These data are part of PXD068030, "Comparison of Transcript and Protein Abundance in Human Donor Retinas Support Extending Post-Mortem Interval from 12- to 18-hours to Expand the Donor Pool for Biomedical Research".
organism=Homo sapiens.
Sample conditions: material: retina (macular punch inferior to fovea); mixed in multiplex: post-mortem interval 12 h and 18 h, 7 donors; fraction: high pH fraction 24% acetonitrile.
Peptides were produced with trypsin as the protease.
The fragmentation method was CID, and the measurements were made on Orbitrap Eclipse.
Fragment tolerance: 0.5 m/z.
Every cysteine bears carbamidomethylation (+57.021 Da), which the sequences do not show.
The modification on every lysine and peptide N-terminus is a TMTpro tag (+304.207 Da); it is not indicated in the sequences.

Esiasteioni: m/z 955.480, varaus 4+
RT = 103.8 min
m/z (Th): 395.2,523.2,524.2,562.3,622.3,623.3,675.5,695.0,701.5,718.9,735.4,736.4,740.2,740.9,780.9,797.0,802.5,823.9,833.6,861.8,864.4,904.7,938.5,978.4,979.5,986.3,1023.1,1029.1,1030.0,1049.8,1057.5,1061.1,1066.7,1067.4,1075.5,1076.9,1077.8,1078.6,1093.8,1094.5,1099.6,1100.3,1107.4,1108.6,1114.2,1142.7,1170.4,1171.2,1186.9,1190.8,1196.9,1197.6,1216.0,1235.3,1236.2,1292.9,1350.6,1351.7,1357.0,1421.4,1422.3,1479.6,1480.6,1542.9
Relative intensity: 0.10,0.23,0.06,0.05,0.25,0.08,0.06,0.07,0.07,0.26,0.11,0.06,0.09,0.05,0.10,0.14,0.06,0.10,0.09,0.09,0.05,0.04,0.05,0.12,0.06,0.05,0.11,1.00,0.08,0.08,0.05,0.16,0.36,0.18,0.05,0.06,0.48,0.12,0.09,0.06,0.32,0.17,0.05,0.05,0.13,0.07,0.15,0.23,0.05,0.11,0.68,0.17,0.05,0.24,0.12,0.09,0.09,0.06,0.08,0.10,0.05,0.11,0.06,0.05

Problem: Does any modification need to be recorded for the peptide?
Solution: No reportable modification.

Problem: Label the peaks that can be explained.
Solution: y3 395.2; y4 523.2; y4 13C 524.2; y5 622.3; y5 13C 623.3; b4 701.5; y6 735.4; y6 13C 736.4; y12(2+) or b11(2+) 740.2; y16(3+) 780.9; b12(2+) 797.0; b5 802.5; y17(3+) 823.9; y13(2+) 833.6; b13(2+) 861.8; y7 864.4; y8 978.4; y8 13C 979.5; y14(2+) 1049.8; b8 1075.5; b14(2+) 1077.8; y9 1107.4; y15(2+) 1114.2; y16(2+) or b15(2+) 1170.4; b16(2+) or y17(2+) 1235.3; b17(2+) 1292.9; y11 1350.6; y11 13C 1351.7; b18(2+) 1357.0; b19(2+) 1421.4; y12 1479.6; y12 13C 1480.6; b21(2+) 1542.9

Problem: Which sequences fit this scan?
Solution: LGLLTSDADCEIEKWEDQENEIVQYGR, 99%

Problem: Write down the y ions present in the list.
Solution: y3, y4, y5, y6, y7, y8, y9, y11, y12, y13, y14, y15, y16 and y17.